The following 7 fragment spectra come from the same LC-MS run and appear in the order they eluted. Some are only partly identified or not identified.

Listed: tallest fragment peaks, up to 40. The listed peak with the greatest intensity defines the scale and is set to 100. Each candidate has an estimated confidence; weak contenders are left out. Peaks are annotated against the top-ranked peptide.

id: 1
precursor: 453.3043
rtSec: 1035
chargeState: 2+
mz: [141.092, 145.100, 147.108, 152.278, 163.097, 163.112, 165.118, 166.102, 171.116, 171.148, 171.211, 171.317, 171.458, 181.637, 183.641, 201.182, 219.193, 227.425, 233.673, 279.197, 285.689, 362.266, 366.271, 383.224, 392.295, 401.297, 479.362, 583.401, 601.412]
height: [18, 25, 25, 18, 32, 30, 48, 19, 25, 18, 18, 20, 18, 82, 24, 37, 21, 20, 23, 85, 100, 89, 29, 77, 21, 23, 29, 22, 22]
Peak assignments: nothing assigned
Top candidate: none found

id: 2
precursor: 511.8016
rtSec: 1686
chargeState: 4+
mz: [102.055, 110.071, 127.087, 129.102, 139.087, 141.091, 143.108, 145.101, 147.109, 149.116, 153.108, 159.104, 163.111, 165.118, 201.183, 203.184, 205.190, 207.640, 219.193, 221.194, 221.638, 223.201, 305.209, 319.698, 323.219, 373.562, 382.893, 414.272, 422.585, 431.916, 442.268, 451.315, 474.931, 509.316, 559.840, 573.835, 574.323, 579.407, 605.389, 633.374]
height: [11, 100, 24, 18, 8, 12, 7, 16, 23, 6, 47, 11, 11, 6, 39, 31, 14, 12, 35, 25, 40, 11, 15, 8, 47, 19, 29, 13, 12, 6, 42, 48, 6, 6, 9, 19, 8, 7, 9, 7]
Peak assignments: nothing assigned
Top candidate: unassigned

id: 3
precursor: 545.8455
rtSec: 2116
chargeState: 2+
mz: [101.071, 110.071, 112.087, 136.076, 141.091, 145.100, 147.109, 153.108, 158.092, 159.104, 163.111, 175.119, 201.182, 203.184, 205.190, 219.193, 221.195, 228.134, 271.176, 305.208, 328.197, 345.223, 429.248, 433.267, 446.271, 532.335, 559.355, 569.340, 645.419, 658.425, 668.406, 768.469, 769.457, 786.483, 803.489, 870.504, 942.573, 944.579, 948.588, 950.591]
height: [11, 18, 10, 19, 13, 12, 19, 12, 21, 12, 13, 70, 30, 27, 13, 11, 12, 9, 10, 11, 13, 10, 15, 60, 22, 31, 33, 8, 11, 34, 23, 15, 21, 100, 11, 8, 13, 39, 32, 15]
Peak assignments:
mz,ion
175.119,y1
345.223,y3
446.271,y4
559.355,y5
658.425,y6
433.267,b1
532.335,b2
645.419,b3
803.489,b5
158.092,y1-17
271.176,y2-17
328.197,y3-17
429.248,y4-17
101.071,imm. Q
112.087,imm. R-17
Top candidate: [+304.2054]-QVLTGLR [probable]
Chemical formula: C41[13C]7H87N14[15N]O13 | Calculated mass: 1089.6813 Da | Matched intensity: 42% | Bond coverage: 6 of 6 | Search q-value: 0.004 | Order taken from the database: none

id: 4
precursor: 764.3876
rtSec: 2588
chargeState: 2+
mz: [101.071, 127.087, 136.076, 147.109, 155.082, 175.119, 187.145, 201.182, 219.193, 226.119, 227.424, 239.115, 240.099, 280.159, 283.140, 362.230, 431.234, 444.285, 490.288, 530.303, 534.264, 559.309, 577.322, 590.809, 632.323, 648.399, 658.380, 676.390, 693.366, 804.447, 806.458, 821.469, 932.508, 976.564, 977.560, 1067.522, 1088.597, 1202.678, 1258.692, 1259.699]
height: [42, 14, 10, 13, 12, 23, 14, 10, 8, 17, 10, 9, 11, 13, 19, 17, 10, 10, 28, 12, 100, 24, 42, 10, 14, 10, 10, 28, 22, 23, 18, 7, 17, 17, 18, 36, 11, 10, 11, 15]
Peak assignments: nothing assigned
Top candidate: no peptide assigned
Seems to contain ions of: [+304.2054]-GQSVQQVGPQGLLYVQQR (3+), giving y1 175.119, y3 431.234, y4 530.303, b3 577.322, b4 676.390, y5 693.366, b5 804.447, b6 932.508, y8 976.564, b8 1088.597, y11 1258.692

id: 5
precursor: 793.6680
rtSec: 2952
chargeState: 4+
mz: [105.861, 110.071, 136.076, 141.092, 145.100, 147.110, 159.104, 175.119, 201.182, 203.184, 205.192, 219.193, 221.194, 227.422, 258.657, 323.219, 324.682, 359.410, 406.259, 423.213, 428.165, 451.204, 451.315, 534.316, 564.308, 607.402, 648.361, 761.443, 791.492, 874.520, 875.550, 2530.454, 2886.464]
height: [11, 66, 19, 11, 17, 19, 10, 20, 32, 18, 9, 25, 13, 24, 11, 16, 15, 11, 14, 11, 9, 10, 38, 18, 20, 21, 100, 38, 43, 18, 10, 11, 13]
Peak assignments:
mz,ion
451.315,y1
607.402,y3
791.492,y5
406.259,b1
534.316,b2
648.361,b3
761.443,b4
874.520,b5
110.071,imm. H
136.076,imm. Y
Top candidate: [+304.2054]-TQNILFSTDYETHEFHLPSGVK[+304.2054] [probable]
Chemical formula: C130[13C]14H219N35[15N]2O43 | Calculated mass: 3170.6498 Da | Matched intensity: 52% | Bond coverage: 8 of 21 | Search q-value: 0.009 | Order taken from the database: F6-L17, P18-S19, G20-V21

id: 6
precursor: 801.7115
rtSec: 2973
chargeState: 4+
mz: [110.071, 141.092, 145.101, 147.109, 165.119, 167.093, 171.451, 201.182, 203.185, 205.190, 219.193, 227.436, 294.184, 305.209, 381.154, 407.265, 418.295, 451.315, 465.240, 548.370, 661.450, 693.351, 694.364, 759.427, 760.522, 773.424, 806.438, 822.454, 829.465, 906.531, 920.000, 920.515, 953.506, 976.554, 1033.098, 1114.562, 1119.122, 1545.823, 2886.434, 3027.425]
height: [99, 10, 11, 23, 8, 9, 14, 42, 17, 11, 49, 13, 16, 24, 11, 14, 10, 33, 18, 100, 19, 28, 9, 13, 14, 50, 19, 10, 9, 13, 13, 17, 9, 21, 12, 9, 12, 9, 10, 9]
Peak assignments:
mz,ion
451.315,y1
548.370,y2
661.450,y3
760.522,y4
465.240,b1
693.351,b3
806.438,b4
953.506,b5
1545.823,b7
773.424,b7(2+)
920.000,b10(2+)
976.554,b11(2+)
1033.098,b12(2+)
407.265,int PPVI
110.071,imm. H
305.209,intact tag
Top candidate: [+304.2054]-C[+57.0215]VEIFC[+57.0215]K[+304.2054]PPVILNGHAVLPK[+304.2054] [secure]
Chemical formula: C126[13C]21H243N36[15N]3O35S2 | Calculated mass: 3202.8491 Da | Matched intensity: 58% | Bond coverage: 12 of 19 | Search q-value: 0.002 | Protein's organism: Capra hircus | Order taken from the database: V2-E3, C6-K7, P8-V10, N13-A16

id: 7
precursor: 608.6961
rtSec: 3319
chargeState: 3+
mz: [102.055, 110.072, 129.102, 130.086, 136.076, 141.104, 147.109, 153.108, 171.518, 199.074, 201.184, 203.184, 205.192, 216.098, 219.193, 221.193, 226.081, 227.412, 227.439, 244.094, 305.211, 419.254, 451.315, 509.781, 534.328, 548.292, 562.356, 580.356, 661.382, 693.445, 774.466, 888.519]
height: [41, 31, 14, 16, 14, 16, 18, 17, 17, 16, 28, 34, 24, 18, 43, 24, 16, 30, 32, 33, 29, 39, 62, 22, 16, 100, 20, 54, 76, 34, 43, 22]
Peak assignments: nothing assigned
Top candidate: no peptide assigned

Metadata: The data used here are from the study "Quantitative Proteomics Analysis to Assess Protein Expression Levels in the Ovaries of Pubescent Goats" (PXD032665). The origin of the sample is Capra hircus. Conditions of this sample: strain: Anhui white goat; material: ovary; itraq mix: prepubertal and pubertal ovaries. Digest: trypsin. Spectra were acquired on Q Exactive HF.